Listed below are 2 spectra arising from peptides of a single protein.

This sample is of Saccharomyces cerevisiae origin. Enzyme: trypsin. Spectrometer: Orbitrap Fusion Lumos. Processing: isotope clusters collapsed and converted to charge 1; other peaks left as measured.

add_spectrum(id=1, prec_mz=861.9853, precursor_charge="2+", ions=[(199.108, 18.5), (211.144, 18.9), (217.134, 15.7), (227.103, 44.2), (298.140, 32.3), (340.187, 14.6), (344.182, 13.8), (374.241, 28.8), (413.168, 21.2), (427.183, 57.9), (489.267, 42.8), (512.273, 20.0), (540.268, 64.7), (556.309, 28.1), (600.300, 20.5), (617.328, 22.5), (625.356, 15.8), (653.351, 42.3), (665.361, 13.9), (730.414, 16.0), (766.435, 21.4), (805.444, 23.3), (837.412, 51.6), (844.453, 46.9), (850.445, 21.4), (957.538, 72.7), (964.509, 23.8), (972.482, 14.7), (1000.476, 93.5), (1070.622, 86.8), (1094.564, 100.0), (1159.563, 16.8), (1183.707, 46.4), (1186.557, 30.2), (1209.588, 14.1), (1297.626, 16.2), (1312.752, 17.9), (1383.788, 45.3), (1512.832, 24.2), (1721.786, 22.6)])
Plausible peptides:
  IPEAEILLNIQN[Deamidated]NIK (0.98)
Fragment assignments: internal PE-28 = 199.11 | b2 = 211.14 | internal PE = 227.10 | internal PEA = 298.14 | b3 = 340.19 | y3 = 374.24 | internal PEAE = 427.18 | y4 = 489.27 | a5 = 512.27 | b5 = 540.27 | y5-17 = 600.30 | y5 = 617.33 | a6 = 625.36 | b6 = 653.35 | y6 = 730.41 | b7 = 766.44 | y14(2+) = 805.44 | y7 = 844.45 | y8 = 957.54 | y9 = 1070.62 | y10 = 1183.71 | y11 = 1312.75 | y12 = 1383.79 | y13 = 1512.83

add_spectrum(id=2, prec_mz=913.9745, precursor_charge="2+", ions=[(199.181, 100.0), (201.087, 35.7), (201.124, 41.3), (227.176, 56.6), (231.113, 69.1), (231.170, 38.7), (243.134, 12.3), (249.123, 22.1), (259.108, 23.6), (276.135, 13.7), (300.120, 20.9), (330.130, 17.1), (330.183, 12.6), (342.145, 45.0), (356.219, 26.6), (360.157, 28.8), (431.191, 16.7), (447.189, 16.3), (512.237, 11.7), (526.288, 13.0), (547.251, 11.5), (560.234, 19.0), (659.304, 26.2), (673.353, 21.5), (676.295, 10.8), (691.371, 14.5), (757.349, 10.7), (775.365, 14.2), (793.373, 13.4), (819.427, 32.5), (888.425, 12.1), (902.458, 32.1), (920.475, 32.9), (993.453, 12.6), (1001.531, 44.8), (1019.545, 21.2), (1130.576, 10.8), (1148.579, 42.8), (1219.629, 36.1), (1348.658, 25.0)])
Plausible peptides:
  LIESTFQTVEAEFTVL (0.99)
Fragment assignments: a2 = 199.18 | internal EA = 201.09 | internal TV = 201.12 | b2 = 227.18 | internal TF-18 = 231.11 | y2 = 231.17 | internal IE = 243.13 | internal TF = 249.12 | internal FQ = 276.14 | internal EAE = 330.13 | b3 = 356.22 | b5-18 = 526.29 | b6-18 = 673.35 | b6 = 691.37 | b7 = 819.43 | b8-18 = 902.46 | b8 = 920.48 | b9-18 = 1001.53 | b9 = 1019.55 | b10-18 = 1130.58 | b10 = 1148.58 | b11 = 1219.63 | b12 = 1348.66

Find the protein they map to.
Nucleoporin NUP159 (NUP159, P40477).

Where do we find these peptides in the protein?
LIESTFQTVEAEFTVL (1213-1228), IPEAEILLNIQNNIK (1263-1277).

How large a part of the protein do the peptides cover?
Covered residues: 31/1460 (2%).